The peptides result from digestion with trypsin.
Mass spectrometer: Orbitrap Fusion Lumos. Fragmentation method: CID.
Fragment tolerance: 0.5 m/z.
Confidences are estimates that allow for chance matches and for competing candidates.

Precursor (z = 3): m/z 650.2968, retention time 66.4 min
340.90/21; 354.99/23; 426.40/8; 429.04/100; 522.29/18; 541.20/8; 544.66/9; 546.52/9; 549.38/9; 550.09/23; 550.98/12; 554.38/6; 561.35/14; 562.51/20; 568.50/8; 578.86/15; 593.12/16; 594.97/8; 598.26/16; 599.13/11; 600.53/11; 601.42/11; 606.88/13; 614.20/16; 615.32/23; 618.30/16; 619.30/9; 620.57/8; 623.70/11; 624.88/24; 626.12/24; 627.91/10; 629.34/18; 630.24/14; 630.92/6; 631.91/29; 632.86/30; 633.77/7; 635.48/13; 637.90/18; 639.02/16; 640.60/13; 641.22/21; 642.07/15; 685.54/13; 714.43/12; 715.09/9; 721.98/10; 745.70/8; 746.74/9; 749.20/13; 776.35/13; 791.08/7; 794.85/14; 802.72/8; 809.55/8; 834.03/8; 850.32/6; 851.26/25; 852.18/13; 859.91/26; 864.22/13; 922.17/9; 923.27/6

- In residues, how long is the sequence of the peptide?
  A total of 18 residues.

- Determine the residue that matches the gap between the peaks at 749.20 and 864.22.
  Observed difference: 115.02. Matching residue: aspartate (D). Residue mass: 115.03.

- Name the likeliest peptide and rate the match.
  1. AC(cam)IYAGLDYAGSNAEVM(ox)K [0.99]

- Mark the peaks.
  522.29 -> y4, 593.12 -> y5, 851.26 -> y8, 922.17 -> y9, 802.72 -> y15^2, 749.20 -> b7, 864.22 -> b8, 714.43 -> b14^2, 850.32 -> y16-H2O^2, 852.18 -> y8 isotope, 923.27 -> y9 isotope

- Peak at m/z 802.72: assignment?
  m/z 802.72: y15^2, the last 15 residues (YAGLDYAGSNAEVMK), charge 2+.

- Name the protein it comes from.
  glutamine synthetase (PIBRA_LOCUS12873, A0A9P0U0Q0, Pieris brassicae), residues 204 to 221; number of other genes with the same peptide: 2.

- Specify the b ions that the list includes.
  b7, b8 and b14.